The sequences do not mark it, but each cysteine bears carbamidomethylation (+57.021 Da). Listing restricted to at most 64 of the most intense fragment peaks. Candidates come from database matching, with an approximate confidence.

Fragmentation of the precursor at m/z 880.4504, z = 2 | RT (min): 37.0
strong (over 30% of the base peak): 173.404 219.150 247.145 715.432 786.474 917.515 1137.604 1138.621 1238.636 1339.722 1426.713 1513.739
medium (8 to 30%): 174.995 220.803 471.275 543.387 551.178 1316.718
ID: FVSSTTGYMAGN[Deamidated]GIILK
ID confidence: 98%
Other possibilities: none
Calculated mass: 1758.8862 Da | Mass error: +0.0 ppm | Intensity explained: 67% | Bonds covered: 8 of 16 | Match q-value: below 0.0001 | Taxon: Ferrimicrobium acidiphilum
Fragment annotation: a(2) at 219.150 | b(2) at 247.145 | y(5) at 543.387 | y(7) at 715.432 | y(8) at 786.474 | y(9) at 917.515 | y(11) at 1137.604 | y(12) at 1238.636 | y(14) at 1426.713 | y(15) at 1513.739

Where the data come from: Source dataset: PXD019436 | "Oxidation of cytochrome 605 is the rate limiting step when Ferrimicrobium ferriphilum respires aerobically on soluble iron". Species of origin: Ferrimicrobium acidiphilum DSM 19497. Sample conditions: strain: DSM 19497; material: cells. Proteins were proteolysed with trypsin. Data were collected with HCD fragmentation on Orbitrap Fusion.